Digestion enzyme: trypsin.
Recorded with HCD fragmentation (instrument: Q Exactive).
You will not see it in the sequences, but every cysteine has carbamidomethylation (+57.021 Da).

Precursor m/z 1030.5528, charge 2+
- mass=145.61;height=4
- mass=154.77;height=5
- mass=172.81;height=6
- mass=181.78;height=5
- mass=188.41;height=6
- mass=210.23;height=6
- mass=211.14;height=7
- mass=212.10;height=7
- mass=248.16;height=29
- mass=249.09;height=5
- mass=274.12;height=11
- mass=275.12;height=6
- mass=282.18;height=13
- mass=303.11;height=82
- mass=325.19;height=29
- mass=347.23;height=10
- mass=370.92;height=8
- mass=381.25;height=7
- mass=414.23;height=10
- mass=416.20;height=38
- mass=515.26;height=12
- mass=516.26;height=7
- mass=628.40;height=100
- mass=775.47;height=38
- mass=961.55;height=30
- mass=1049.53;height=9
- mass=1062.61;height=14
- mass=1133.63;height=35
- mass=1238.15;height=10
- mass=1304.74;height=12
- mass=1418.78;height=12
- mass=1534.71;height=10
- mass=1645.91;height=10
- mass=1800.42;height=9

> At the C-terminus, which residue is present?
Lysine (K).

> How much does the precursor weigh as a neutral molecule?
With 1.00728 as the proton mass, (m/z − 1.00728) × 2 = 2059.091 Da.

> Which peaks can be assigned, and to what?
  248.16 y2 +TK
  347.23 y3 +V
  628.40 y6 +PLA
  775.47 y7 +F
  961.55 y8 +W
  1062.61 y9 +T
  1133.63 y10 +A
  303.11 b3 +AAC
  416.20 b4 +L
  515.26 b5 +V
  275.12 a3
  211.14 PL internal
  274.12 CL internal
  282.18 PLA internal
  381.25 PLAV internal

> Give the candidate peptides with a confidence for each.
AACLVQNGIATWFPLAVTK
Assignment confidence: almost certain

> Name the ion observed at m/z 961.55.
The peak at m/z 961.55 is y8: the last 8 residues (WFPLAVTK), charge 1+.

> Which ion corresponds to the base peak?
The ion y6 accounts for m/z 628.40: the last 6 residues (PLAVTK), charge 1+.

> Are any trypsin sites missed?
It has none.